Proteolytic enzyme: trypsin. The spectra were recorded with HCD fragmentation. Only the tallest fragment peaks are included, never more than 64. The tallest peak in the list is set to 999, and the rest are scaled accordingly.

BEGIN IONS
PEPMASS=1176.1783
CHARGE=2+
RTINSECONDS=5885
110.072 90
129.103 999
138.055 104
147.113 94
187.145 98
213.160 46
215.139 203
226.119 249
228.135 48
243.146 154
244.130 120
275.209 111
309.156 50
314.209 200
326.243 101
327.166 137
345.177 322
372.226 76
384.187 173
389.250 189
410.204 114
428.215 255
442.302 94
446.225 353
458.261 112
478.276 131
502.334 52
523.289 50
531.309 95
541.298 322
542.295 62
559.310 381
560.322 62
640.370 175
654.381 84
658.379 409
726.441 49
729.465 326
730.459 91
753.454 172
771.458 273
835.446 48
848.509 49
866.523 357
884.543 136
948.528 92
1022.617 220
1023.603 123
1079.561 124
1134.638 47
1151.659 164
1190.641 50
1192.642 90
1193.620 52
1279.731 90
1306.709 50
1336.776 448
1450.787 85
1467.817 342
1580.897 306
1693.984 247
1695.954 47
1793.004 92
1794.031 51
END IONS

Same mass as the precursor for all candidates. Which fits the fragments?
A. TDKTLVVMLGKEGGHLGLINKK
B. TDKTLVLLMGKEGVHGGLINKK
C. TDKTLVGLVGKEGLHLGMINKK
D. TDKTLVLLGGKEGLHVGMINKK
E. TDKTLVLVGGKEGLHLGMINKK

It is B, TDKTLVLLMGKEGVHGGLINKK.

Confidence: 99%
Peak labels: 110.07 is Imm-H; 129.10 is y1-H2O; 147.11 is y1; 187.15 is internal TL-CO; 213.16 is internal LV; 215.14 is internal TL; 228.14 is internal IN; 243.15 is internal NK; 244.13 is internal DK; 275.21 is y2; 314.21 is internal TLV; 326.24 is internal LVL; 327.17 is b3-H2O; 345.18 is b3; 372.23 is y3-NH3; 389.25 is y3; 428.22 is b4-H2O; 442.30 is internal KTLV; 446.23 is b4; 458.26 is internal DKTL; 502.33 is y4; 541.30 is b5-H2O; 559.31 is b5; 640.37 is y12++; 658.38 is b6; 729.47 is y7; 753.45 is b7-H2O; 771.46 is b7; 866.52 is y8; 884.54 is b8; 1022.62 is y10; 1134.64 is y11-NH3; 1151.66 is y11; 1279.73 is y12; 1336.78 is y13; 1450.79 is y14-NH3; 1467.82 is y14; 1580.90 is y15; 1693.98 is y16